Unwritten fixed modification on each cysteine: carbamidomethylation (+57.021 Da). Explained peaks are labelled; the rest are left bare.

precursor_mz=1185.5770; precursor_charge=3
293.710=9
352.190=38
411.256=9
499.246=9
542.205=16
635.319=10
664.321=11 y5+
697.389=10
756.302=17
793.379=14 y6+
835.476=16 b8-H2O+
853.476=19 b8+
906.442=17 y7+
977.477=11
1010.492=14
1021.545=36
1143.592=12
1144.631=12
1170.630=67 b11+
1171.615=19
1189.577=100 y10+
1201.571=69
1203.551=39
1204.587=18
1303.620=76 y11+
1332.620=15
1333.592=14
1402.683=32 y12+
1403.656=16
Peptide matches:
- IHTSTITVSVMPEAEDVDVQVNPADIEMQVMR (0.90)
Chemical formula: C150H248N40O53S3
Calculated monoisotopic mass: 3553.7103 Da
Mass error: -0.3 ppm
Explained intensity: 47%
Protein's organism: Myxococcus xanthus
Neutral mass: 3553.709 Da
Order not fixed by the main ion series: I1-V8, S9-M11, P12-Q20, P23-D25, M28-R32

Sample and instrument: The sample comes from Myxococcus xanthus DK 1622. Proteins were proteolysed with trypsin. MS used: Q Exactive.